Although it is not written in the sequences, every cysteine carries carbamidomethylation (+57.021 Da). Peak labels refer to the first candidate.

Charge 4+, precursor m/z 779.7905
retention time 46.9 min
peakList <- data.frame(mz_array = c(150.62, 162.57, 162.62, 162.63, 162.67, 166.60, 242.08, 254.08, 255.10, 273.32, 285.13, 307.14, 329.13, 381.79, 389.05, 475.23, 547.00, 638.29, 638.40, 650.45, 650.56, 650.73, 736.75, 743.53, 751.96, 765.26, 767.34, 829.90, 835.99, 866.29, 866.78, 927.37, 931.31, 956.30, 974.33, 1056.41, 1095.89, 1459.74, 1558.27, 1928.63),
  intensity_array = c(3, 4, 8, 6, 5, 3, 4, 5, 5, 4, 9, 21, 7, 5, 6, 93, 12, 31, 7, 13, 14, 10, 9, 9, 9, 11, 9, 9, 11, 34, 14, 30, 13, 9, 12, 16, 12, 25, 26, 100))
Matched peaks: 307.14 = y2, 475.23 = y4, 638.29 = y5, 767.34 = y6, 927.37 = y7, 1056.41 = y8, 285.13 = b2, 650.73 = b10^2+, 736.75 = b12^2+, 765.26 = b13^2+, 866.29 = b15^2+, 974.33 = b17^2+, 329.13 = int. PAC
Possible peptides:
* HFVCDHDNDCGDGSDESLECEYPACK | probable, 90%
Calculated mass: 3115.1325 Da | Mass error: +0.1 ppm | Explained intensity: 46% | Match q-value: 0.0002 | Neutral mass: 3115.133 Da | Order not shown by the fragments: H1-F2, V3-C10, G11-D12, S14-D15, E16-S17, P23-A24, C25-K26

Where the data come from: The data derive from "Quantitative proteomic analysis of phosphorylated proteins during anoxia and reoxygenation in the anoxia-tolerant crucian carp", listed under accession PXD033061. Taxonomy: Carassius carassius. Proteolysis: trypsin. Instrument of acquisition: Q Exactive.